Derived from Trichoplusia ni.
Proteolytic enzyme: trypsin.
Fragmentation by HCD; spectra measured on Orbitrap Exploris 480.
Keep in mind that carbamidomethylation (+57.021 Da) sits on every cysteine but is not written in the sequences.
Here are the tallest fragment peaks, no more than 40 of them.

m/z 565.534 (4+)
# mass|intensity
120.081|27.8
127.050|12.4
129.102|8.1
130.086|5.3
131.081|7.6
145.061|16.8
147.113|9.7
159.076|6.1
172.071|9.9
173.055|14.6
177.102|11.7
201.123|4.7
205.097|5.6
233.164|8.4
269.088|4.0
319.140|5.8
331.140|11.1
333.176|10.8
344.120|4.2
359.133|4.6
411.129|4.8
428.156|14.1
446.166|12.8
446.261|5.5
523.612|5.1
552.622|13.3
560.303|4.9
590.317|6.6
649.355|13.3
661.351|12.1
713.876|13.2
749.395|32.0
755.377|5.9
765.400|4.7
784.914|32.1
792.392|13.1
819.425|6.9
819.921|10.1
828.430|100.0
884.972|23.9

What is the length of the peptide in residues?
Residues: 21.

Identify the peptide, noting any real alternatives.
DGNGFISAAELRHVMTNLGEK, probability 0.99

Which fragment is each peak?
ion	m/z
y1	147.11
y3	333.18
y4	446.26
y5	560.30
y6	661.35
y7	792.39
y11^2	649.36
y12^2	713.88
y13^2	749.40
y14^2	784.91
y14^3	523.61
y15^2	828.43
y15^3	552.62
y16^2	884.97
y16^3	590.32
b2	173.06
b4	344.12
y1-H2O	129.10
y1-NH3	130.09
y15-H2O^2	819.43
y15-NH3^2	819.92
b3-H2O	269.09
a2	145.06
internal-SA-CO	131.08
internal-SA	159.08
internal-GN	172.07
internal-GF-CO	177.10
internal-IS	201.12
internal-GF	205.10
internal-NGF	319.14
imm. F	120.08

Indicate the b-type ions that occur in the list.
b2 and b4.

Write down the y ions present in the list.
y1, y3, y4, y5, y6, y7, y11, y12, y13, y14, y15 and y16.

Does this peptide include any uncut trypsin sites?
n = 1; after R12.

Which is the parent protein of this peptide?
Calmodulin isoform X1 (LOC113505800, A0A7E5WVW2), residues 100 to 120.